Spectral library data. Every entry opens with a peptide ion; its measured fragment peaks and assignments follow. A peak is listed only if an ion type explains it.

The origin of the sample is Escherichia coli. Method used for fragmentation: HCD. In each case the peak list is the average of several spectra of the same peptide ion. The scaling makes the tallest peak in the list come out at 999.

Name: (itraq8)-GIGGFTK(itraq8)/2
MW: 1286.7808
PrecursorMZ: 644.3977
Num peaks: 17
305.211 281 whole tag
362.233 999 b1
447.323 327 a2
451.318 318 y1
475.318 369 b2
532.339 160 b3
552.366 135 y2
589.362 208 b4
699.438 50 y3
708.437 156 a5
736.431 206 b5
756.457 73 y4
809.486 27 a6
813.478 280 y5
819.468 69 b6-H2O
837.482 101 b6
926.563 66 y6
Confidence: high

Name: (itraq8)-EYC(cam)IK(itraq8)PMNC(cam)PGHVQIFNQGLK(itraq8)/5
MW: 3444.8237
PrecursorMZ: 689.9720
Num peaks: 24
101.072 158 Imm-Q
110.073 499 Imm-H
133.044 97 Imm-C(cam)
136.077 93 Imm-Y
282.706 38 y2++
292.143 39 internal PGH
305.212 219 whole tag
343.146 46 internal PMN
434.256 176 b1
451.319 999 y1
519.273 35 internal PGHVQ
564.405 166 y2
597.321 86 b2
621.427 207 y3
651.873 401 b5++
699.354 188 b12+++
757.353 108 b3
775.064 345 b14+++
812.758 101 b15+++
822.944 50 b8++
870.437 60 b4
902.961 73 b9++
979.998 104 b11++
1048.530 50 b12++
Confidence: high

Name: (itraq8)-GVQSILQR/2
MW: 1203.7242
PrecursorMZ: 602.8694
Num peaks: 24
101.072 246 Imm-Q
158.094 169 y1-NH3
175.120 999 y1
286.153 213 y2-NH3
303.179 102 y2
305.212 202 whole tag
362.233 491 b1
399.238 120 y3-NH3
416.265 116 y3
433.310 157 a2
461.303 254 b2
529.351 58 y4
589.363 153 b3
594.365 55 p-NH3++
616.383 148 y5
648.399 46 a4
658.386 161 b4-H2O
676.396 277 b4
727.419 75 y6-NH3
744.442 192 y6
761.486 65 a5
771.470 81 b5-H2O
789.481 189 b5
843.509 135 y7
Confidence: high